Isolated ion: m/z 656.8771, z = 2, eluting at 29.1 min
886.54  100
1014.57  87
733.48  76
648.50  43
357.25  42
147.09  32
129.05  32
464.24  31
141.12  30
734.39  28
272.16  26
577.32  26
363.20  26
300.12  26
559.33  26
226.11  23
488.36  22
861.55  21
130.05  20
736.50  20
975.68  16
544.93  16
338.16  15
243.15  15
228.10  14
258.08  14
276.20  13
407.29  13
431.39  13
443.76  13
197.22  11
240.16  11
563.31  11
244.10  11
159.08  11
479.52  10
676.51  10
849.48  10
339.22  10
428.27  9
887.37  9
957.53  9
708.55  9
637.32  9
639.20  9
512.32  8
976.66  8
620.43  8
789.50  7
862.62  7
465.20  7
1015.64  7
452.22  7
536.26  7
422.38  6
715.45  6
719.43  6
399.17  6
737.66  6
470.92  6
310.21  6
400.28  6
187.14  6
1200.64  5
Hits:
- (-17.03)-QLLNKGVITSEK [99%]
Modifications: cyclisation to pyroglutamate on the N-terminus
Formula: C58H101N15O19
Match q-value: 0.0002
Source protein: Aminodeoxychorismate lyase (Ccel_2018, B8I3M1)
Organism: Ruminiclostridium cellulolyticum
Measured neutral mass: 1311.740 Da
Residues the ladder does not order: Q1-L2
Peak assignments: 129.05 y1-H2O; 147.09 y1; 197.22 a2; 258.08 y2-H2O; 276.20 y2; 310.21 a3; 338.16 b3; 363.20 y3; 422.38 y8-H2O++; 431.39 y8++; 452.22 b4; 464.24 y4; 465.20 y4 isotope; 488.36 y9++; 544.93 y10++; 559.33 y5-H2O; 563.31 b5-NH3; 577.32 y5; 620.43 b6-NH3; 637.32 b6; 676.51 y6; 715.45 y7-H2O; 719.43 b7-NH3; 733.48 y7; 734.39 y7 isotope; 736.50 b7; 737.66 b7 isotope; 849.48 b8; 861.55 y8; 862.62 y8 isotope; 957.53 y9-H2O; 975.68 y9; 976.66 y9 isotope

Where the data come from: A four-species synthetic wetland community (cellulolytic fermenter, sulfate reducer, hydrogenotrophic and acetoclastic methanogens) was grown on cellulose for 7 days, with or without daily sulfate addition, to study cross-feeding and the response to sulfate intrusion. enzyme=trypsin. The instrument in this experiment was LTQ Orbitrap Elite; ions were fragmented by HCD. MS2 resolution: low (0.5 m/z tolerance).